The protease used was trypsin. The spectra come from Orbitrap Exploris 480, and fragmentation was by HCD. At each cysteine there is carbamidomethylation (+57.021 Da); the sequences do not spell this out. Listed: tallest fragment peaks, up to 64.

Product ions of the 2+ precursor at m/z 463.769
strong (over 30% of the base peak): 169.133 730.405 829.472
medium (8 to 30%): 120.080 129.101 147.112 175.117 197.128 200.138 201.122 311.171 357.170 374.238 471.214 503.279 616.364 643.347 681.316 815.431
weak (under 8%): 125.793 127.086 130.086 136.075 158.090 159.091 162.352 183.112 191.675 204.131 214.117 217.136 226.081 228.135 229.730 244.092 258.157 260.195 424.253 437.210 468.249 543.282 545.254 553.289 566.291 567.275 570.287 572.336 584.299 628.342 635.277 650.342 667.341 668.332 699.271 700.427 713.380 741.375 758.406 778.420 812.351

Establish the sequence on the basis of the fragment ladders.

A neutral mass of 925.523 Da follows from the precursor at m/z 463.769 with charge 2+.

y series read C-terminus first; origin at water plus a proton (19.018):
y1 147.112: +128.094 = K
y2 260.195: +113.083 = L/I
y3 374.238: +114.043 = N
y4 503.279: +129.041 = E
y5 616.364: +113.085 = L/I
y6 730.405: +114.041 = N
y7 829.472: +99.067 = V
Beyond the last y ion, up to the whole peptide (MH+): 97.06 = P

b series | from N-terminus | start H+ (1.007):
b2 197.128: +196.121 = a gap that fits P + V (order open)
b3 311.171: +114.043 = N
b4 424.253: +113.082 = L/I
b5 553.289: +129.036 = E
b6 667.341: +114.052 = N
Beyond the last b ion, up to the whole peptide (MH+, less water): 241.18 = a gap that fits K + L/I (order open)

The matching sequence is PVNIENIK, which has a calculated mass of 925.523 Da. The masses do not tell L from I, so that choice is not read from the ladders.

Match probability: 0.99
Fragment annotation:
m/z 129.10: y1-H2O+
m/z 130.09: y1-NH3+
m/z 147.11: y1+
m/z 169.13: a2+
m/z 197.13: b2+
m/z 200.14: NI-CO internal
m/z 214.12: VN internal
m/z 226.08: EN-H2O internal
m/z 228.14: NI internal
m/z 244.09: EN internal
m/z 260.20: y2+
m/z 311.17: b3+
m/z 374.24: y3+
m/z 424.25: b4+
m/z 471.21: NIEN internal
m/z 503.28: y4+
m/z 553.29: b5+
m/z 616.36: y5+
m/z 667.34: b6+
m/z 713.38: y6-NH3+
m/z 730.41: y6+
m/z 829.47: y7+